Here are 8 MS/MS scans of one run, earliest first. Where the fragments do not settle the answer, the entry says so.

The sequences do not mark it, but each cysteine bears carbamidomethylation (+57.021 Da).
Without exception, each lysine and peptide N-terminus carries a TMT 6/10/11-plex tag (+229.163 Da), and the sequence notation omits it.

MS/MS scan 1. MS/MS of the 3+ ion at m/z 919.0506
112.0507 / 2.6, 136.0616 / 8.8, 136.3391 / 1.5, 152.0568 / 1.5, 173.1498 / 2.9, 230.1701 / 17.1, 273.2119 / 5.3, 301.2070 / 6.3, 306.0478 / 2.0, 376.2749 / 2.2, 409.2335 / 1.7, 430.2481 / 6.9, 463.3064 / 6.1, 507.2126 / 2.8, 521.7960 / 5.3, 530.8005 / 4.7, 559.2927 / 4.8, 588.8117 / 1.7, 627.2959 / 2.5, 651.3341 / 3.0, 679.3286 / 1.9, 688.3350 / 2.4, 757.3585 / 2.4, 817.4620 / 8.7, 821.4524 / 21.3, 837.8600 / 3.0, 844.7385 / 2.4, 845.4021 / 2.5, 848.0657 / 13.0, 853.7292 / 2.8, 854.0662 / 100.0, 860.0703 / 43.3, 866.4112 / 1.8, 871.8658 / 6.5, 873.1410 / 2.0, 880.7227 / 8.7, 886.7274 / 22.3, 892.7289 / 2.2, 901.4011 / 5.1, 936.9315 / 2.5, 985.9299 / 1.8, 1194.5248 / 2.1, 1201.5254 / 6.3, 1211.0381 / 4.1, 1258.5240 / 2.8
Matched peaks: 376.2749 -> y1, 463.3064 -> y2, 817.4620 -> y5, 409.2335 -> y5^2, 301.2070 -> b1, 430.2481 -> b2, 559.2927 -> b3, 688.3350 -> b4, 521.7960 -> y7-H3PO4^2, 651.3341 -> y10-H3PO4^2, 1258.5240 -> b10-H3PO4, 273.2119 -> a1, 230.1701 -> cleaved tag
Best hit: AEEEGGS[+79.9663]EEEGSDRS[+79.9663]PQESK, probability 0.80 / AEEEGGS[+79.9663]EEEGS[+79.9663]DRSPQESK, probability 0.10
Localization is not certain.
Protein: Neurofilament medium polypeptide (Nefm, P08553)

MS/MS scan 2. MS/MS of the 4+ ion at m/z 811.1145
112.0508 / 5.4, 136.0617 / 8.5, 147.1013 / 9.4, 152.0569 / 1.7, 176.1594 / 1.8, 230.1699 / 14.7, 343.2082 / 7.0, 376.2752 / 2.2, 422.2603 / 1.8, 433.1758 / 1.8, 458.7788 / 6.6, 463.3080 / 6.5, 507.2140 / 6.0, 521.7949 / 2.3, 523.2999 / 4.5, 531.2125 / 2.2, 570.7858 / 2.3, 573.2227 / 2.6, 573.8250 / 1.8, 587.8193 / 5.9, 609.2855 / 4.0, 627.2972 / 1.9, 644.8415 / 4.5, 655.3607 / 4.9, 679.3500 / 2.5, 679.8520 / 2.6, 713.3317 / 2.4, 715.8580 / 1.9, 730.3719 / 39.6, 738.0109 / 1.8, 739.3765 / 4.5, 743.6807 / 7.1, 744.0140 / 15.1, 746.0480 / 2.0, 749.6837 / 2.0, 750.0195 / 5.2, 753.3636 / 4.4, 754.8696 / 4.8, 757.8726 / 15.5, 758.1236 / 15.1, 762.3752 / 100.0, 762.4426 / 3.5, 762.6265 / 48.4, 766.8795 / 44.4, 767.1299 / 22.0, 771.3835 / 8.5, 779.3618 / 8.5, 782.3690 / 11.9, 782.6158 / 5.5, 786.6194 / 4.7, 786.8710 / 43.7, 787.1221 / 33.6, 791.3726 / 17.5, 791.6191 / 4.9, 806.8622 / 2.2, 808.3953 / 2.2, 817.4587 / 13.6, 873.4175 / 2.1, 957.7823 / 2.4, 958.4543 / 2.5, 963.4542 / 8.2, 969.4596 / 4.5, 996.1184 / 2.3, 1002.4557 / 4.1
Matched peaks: 376.2752 -> y1, 463.3080 -> y2, 817.4587 -> y5, 570.7858 -> y7^2, 458.7788 -> b4^2, 523.2999 -> b5^2, 587.8193 -> b6^2, 644.8415 -> b8^2, 521.7949 -> y7-H3PO4^2, 715.8580 -> y11-H3PO4^2, 679.3500 -> b9-H3PO4^2, 808.3953 -> b11-H3PO4^2, 1002.4557 -> b15-H3PO4^2, 786.6194 -> parent-H3PO4^4, 806.8622 -> parent-NH3^4, 230.1699 -> cleaved tag, 679.8520 -> b9-H3PO4^2 isotope
Best hit: EKAEEEGGS[+79.9663]EEEGSDRS[+79.9663]PQESK, probability 0.90
Mods: phosphorylation on S9 and phosphorylation on S17
Protein: Neurofilament medium polypeptide (Nefm, P08553)

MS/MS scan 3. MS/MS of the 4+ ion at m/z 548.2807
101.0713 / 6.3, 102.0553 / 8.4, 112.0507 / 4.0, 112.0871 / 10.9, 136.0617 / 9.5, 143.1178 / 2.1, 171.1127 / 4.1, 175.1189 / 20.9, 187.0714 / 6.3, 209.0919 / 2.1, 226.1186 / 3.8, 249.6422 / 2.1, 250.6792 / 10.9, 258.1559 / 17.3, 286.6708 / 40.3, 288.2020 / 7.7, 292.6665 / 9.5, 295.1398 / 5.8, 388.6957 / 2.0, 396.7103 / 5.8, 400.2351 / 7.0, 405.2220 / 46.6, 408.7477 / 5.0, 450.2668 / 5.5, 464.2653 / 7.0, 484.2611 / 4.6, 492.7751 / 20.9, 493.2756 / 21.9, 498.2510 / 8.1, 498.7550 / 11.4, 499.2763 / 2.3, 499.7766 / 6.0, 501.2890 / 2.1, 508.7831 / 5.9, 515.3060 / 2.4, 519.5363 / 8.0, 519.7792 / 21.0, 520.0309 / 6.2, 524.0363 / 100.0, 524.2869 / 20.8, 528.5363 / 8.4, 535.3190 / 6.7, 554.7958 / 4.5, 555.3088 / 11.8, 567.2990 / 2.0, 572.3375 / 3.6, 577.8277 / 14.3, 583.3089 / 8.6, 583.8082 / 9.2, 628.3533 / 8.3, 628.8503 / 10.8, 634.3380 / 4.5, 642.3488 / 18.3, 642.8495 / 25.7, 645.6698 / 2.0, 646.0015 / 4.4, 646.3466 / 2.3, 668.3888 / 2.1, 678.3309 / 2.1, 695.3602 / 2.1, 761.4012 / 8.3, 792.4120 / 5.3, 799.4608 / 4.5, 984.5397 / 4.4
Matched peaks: 175.1189 -> y1, 515.3060 -> y4, 258.1559 -> y4^2, 572.3375 -> b3, 286.6708 -> b3^2, 799.4608 -> b5, 400.2351 -> b5^2, 464.2653 -> b6^2, 984.5397 -> b7, 492.7751 -> b7^2, 577.8277 -> b9^2, 642.3488 -> b10^2, 249.6422 -> y4-NH3^2, 292.6665 -> y5-H3PO4^2, 405.2220 -> y7-H3PO4^2, 498.2510 -> y9-H3PO4^2, 554.7958 -> y10-H3PO4^2, 583.3089 -> y11-H3PO4^2, 555.3088 -> b3-NH3, 668.3888 -> b4-NH3, 484.2611 -> b7-NH3^2, 101.0713 -> immonium Q, 102.0553 -> immonium E, 112.0871 -> immonium R-NH3, 493.2756 -> b7^2 isotope, 583.8082 -> y11-H3PO4^2 isotope, 642.8495 -> b10^2 isotope
Best hit: RADLNQGIGEPQS[+79.9663]PSRR, probability 0.98
Mods: phosphorylation on S13
Protein: EF-hand domain-containing protein D2 (Efhd2, Q9D8Y0)

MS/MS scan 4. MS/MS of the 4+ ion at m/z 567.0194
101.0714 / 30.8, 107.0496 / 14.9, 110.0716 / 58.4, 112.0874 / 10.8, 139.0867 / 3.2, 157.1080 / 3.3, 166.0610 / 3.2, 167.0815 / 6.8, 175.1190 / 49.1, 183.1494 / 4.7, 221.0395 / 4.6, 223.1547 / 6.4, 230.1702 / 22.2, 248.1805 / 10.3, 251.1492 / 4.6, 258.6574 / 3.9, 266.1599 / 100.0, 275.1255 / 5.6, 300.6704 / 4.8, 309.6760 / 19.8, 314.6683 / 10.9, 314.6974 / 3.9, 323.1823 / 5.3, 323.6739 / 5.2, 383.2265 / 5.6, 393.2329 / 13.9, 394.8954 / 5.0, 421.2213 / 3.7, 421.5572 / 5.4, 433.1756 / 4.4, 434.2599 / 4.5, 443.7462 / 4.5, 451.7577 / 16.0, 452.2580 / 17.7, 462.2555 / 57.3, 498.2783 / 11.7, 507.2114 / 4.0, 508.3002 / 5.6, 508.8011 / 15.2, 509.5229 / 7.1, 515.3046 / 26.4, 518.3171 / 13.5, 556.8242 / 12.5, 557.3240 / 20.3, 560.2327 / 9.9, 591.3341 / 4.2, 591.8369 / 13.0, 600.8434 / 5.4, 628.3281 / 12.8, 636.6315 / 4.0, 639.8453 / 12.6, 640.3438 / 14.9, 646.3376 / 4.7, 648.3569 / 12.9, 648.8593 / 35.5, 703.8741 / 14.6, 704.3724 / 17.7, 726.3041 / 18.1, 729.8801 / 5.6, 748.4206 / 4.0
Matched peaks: 175.1190 -> y1, 515.3046 -> y4, 314.6974 -> y5^2, 383.2265 -> y6^2, 451.7577 -> y7^2, 508.3002 -> y8^2, 556.8242 -> y9^2, 393.2329 -> b1, 560.2327 -> b2, 157.1080 -> y1-H2O, 498.2783 -> y4-NH3, 748.4206 -> y6-NH3, 591.3341 -> y10-H3PO4^2, 648.3569 -> y11-H3PO4^2, 462.2555 -> b2-H3PO4, 646.3376 -> b4-H3PO4, 726.3041 -> b4-H2O, 101.0714 -> immonium Q, 110.0716 -> immonium H, 112.0874 -> immonium R-NH3, 230.1702 -> cleaved tag, 452.2580 -> y7^2 isotope
Best hit: YS[+79.9663]PSQNS[+79.9663]PIHHIPSRR, probability 0.99
Mods: phosphorylation on S2 and phosphorylation on S7
Protein: Bcl-2-associated transcription factor 1 (Bclaf1, Q8K019)

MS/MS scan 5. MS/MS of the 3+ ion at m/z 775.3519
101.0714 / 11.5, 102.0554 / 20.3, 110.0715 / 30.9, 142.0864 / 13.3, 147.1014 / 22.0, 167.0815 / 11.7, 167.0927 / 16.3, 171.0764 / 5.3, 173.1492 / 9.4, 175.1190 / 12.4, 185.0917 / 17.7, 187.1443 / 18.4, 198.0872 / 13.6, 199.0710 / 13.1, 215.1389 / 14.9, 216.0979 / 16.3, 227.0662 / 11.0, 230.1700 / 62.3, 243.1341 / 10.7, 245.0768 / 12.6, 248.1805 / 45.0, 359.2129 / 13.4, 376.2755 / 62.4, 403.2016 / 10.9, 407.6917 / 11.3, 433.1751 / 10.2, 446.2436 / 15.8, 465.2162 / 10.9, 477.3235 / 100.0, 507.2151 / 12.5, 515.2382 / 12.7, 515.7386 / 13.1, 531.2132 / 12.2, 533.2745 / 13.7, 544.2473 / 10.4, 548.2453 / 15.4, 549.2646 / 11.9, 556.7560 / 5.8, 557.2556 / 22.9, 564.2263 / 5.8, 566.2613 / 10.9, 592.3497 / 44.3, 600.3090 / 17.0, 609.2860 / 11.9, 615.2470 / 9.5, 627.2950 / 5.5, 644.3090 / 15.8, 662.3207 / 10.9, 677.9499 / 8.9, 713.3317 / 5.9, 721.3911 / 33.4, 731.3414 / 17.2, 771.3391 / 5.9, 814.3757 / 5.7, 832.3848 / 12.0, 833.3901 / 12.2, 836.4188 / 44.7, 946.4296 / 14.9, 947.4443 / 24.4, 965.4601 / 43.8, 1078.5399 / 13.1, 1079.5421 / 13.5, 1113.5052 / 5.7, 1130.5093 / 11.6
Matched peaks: 376.2755 -> y1, 477.3235 -> y2, 592.3497 -> y3, 721.3911 -> y4, 836.4188 -> y5, 965.4601 -> y6, 1078.5399 -> y7, 359.2129 -> b1, 446.2436 -> b2, 533.2745 -> b3, 662.3207 -> b4, 947.4443 -> y6-H2O, 644.3090 -> b4-H2O, 731.3414 -> b5-H3PO4, 832.3848 -> b6-H3PO4, 946.4296 -> b7-H3PO4, 187.1443 -> int TI-CO, 198.0872 -> int TN-H2O, 215.1389 -> int TI, 216.0979 -> int TN, 227.0662 -> int ED-H2O, 243.1341 -> int IE, 245.0768 -> int ED, 102.0554 -> immonium E, 230.1700 -> cleaved tag, 833.3901 -> b6-H3PO4 isotope, 1079.5421 -> y7 isotope
Best hit: ESSES[+79.9663]TNTTIEDEDTK, probability 0.75 / ESSEST[+79.9663]NTTIEDEDTK, probability 0.15
Localization is not certain.
Protein: Calcium/calmodulin-dependent protein kinase type II subunit alpha (Camk2a, P11798)

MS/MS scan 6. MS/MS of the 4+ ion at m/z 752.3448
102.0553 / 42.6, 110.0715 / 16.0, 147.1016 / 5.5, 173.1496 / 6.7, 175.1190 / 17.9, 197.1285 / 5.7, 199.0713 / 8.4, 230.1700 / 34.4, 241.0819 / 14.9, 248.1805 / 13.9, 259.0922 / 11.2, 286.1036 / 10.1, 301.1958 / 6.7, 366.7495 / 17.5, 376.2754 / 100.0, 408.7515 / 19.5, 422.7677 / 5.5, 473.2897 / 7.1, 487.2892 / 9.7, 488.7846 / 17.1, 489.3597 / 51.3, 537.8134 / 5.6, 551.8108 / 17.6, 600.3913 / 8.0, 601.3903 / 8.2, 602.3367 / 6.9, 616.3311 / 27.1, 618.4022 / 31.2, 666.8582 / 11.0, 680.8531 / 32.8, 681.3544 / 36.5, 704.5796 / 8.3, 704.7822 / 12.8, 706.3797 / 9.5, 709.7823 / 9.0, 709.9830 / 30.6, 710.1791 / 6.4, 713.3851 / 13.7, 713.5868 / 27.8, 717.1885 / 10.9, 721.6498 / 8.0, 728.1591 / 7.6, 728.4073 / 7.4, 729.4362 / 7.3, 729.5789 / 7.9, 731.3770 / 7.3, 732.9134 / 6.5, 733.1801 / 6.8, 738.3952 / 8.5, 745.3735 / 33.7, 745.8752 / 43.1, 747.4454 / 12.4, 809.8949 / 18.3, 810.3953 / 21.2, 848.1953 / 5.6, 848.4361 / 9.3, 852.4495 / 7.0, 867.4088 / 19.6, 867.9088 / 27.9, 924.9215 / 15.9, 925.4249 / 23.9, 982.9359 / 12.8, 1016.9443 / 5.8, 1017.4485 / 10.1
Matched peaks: 376.2754 -> y1, 489.3597 -> y2, 618.4022 -> y3, 747.4454 -> y4, 422.7677 -> b4^2, 487.2892 -> b5^2, 551.8108 -> b6^2, 616.3311 -> b7^2, 680.8531 -> b8^2, 745.3735 -> b9^2, 809.8949 -> b10^2, 867.4088 -> b11^2, 924.9215 -> b12^2, 600.3913 -> y3-H2O, 729.4362 -> y4-H2O, 1016.9443 -> b14-H3PO4^2, 102.0553 -> immonium E, 230.1700 -> cleaved tag, 681.3544 -> b8^2 isotope, 745.8752 -> b9^2 isotope, 810.3953 -> b10^2 isotope, 867.9088 -> b11^2 isotope, 925.4249 -> b12^2 isotope, 1017.4485 -> b14-H3PO4^2 isotope
Best hit: KGAEEEEEEEDDDS[+79.9663]EEEIK, probability 0.99
Mods: phosphorylation on S14
Protein: Dematin (Dmtn, Q9WV69)

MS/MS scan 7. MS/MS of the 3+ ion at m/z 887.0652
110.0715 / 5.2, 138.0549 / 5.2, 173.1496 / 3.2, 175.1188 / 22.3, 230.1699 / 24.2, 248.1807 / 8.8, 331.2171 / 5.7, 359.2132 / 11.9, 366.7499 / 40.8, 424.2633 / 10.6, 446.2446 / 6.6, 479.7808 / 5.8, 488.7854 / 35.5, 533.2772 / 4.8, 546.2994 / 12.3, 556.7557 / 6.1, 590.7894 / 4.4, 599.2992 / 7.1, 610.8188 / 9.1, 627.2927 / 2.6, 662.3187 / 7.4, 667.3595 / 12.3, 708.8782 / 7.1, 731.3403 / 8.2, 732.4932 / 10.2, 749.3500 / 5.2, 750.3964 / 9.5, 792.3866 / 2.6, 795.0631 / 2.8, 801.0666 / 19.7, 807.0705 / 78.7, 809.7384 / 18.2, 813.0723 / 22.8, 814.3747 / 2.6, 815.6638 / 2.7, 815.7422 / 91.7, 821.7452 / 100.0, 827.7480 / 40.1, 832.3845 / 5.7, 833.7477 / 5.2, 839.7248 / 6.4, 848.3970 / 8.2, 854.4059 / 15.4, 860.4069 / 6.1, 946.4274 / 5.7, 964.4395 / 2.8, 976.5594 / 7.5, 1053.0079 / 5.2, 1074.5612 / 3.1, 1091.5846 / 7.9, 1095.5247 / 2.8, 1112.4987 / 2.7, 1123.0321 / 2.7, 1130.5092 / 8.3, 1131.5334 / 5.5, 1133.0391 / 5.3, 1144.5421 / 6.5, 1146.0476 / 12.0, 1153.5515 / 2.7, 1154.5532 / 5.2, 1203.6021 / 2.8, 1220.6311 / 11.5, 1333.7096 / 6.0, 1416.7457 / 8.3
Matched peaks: 175.1188 -> y1, 732.4932 -> y4, 366.7499 -> y4^2, 424.2633 -> y5^2, 976.5594 -> y6, 488.7854 -> y6^2, 1091.5846 -> y7, 546.2994 -> y7^2, 1220.6311 -> y8, 610.8188 -> y8^2, 1333.7096 -> y9, 667.3595 -> y9^2, 359.2132 -> b1, 446.2446 -> b2, 533.2772 -> b3, 662.3187 -> b4, 749.3500 -> b5, 964.4395 -> b7, 479.7808 -> y6-H2O^2, 1074.5612 -> y7-NH3, 1203.6021 -> y8-NH3, 1416.7457 -> y10-H3PO4, 708.8782 -> y10-H3PO4^2, 731.3403 -> b5-H2O, 832.3845 -> b6-H2O, 946.4274 -> b7-H2O, 331.2171 -> a1, 854.4059 -> parent-H3PO4^3, 230.1699 -> cleaved tag
Best hit: ESSESTNT[+79.9663]T[+79.9663]IEDEDTKVR, probability 0.70 / ESSEST[+79.9663]NTT[+79.9663]IEDEDTKVR, probability 0.20 / ESSES[+79.9663]TNTT[+79.9663]IEDEDTKVR, probability 0.05
Localization is not certain.
Protein: Calcium/calmodulin-dependent protein kinase type II subunit alpha (Camk2a, P11798)

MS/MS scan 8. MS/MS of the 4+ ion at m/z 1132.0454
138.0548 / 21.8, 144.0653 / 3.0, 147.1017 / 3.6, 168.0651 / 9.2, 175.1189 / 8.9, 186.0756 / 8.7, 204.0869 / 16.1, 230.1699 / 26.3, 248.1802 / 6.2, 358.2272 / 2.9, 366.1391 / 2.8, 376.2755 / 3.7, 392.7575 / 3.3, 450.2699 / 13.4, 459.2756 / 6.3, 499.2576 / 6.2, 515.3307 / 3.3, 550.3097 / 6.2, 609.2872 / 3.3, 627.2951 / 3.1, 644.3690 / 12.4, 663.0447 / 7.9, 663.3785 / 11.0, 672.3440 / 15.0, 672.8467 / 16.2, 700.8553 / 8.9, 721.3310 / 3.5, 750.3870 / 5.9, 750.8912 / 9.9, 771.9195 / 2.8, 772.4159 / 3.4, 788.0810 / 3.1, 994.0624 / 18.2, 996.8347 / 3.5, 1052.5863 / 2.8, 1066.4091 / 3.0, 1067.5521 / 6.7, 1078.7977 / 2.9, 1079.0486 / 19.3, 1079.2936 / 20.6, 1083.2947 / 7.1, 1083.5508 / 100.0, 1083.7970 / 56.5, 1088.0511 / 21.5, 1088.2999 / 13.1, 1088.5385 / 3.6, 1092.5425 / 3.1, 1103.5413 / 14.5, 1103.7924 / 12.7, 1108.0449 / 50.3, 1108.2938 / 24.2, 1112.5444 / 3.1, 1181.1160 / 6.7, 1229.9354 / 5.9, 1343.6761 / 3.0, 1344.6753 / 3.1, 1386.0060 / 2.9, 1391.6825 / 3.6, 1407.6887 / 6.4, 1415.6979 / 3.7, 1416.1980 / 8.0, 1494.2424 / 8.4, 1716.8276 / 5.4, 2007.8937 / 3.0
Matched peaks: 175.1189 -> y1, 515.3307 -> y4, 644.3690 -> y5, 771.9195 -> y11^2, 994.0624 -> y13^2, 663.0447 -> y13^3, 358.2272 -> b1, 499.2576 -> b4^2, 721.3310 -> b8^2, 1415.6979 -> y21-H3PO4^2, 392.7575 -> b3-H3PO4^2, 450.2699 -> b4-H3PO4^2, 550.3097 -> b6-H3PO4^2, 1343.6761 -> b8-H3PO4, 672.3440 -> b8-H3PO4^2, 700.8553 -> b9-H3PO4^2, 750.3870 -> b10-H3PO4^2, 230.1699 -> cleaved tag, 663.3785 -> y13^3 isotope, 672.8467 -> b8-H3PO4^2 isotope, 750.8912 -> b10-H3PO4^2 isotope, 772.4159 -> y11^2 isotope, 1344.6753 -> b8-H3PO4 isotope, 1416.1980 -> y21-H3PO4^2 isotope
Best hit: QKS[+79.9663]DAEEDGVTGS[+79.9663]QDEEDSKPKAEEDEILNR, probability 0.60 / QKS[+79.9663]DAEEDGVT[+79.9663]GSQDEEDSKPKAEEDEILNR, probability 0.25
Localization is not certain.
Protein: Calnexin (Canx, P35564)

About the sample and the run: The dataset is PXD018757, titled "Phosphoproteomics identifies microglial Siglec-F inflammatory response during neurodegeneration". The sample comes from Mus musculus. The sample: method: TMT labelled, phosphopeptide enrichment, LC-MS/MS. Protein cleavage by trypsin. Fragmentation technique: HCD.